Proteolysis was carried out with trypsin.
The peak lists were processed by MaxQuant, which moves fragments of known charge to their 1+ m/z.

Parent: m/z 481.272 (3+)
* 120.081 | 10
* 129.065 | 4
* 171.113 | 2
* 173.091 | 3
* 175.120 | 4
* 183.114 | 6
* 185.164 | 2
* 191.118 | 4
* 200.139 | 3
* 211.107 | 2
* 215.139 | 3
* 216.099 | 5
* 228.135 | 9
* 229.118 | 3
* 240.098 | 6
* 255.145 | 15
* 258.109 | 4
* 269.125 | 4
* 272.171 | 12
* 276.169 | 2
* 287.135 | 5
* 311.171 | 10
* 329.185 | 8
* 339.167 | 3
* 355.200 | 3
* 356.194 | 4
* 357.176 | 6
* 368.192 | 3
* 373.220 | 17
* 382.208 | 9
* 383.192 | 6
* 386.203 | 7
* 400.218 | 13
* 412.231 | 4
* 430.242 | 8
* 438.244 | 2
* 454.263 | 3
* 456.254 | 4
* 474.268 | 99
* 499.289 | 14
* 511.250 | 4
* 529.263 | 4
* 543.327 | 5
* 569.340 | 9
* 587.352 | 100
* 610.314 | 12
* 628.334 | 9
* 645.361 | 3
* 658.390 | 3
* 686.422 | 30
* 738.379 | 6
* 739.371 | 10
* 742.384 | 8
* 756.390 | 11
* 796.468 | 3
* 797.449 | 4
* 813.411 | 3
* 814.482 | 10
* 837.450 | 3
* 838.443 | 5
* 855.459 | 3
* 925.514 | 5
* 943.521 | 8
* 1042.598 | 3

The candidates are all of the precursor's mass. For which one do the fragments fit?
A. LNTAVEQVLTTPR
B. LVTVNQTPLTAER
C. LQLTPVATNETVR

Which one? A, LNTAVEQVLTTPR.

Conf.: confident
Annotation: 587.352 -> y5; 474.268 -> y4; 686.422 -> y6; 373.220 -> y3; 255.145 -> y2-NH3; 499.289 -> b5; 400.218 -> b4; 272.171 -> y2; 756.390 -> b7; 814.482 -> y7; 739.371 -> b7-NH3; 311.171 -> b3-H2O; 382.208 -> b4-H2O; 228.135 -> b2; 628.334 -> b6; 569.340 -> y5-H2O; 943.521 -> y8; 329.185 -> b3; 386.203 -> internal NTAV; 357.176 -> internal VEQ; 240.098 -> internal EQ-H2O; 738.379 -> b7-H2O; 383.192 -> b4-NH3; 287.135 -> internal NTA; 216.099 -> internal NT; 925.514 -> y8-H2O; 258.109 -> internal EQ; 175.120 -> y1; 797.449 -> y7-NH3; 269.125 -> internal NTA-H2O; 356.194 -> y3-NH3; 456.254 -> y4-H2O; 796.468 -> y7-H2O; 173.091 -> internal TA; 1042.598 -> y9; 339.167 -> internal VEQ-H2O; 200.139 -> a2; 215.139 -> internal LT; 837.450 -> b8-H2O; 229.118 -> internal VE; 855.459 -> b8; 211.107 -> b2-NH3; 171.113 -> internal AV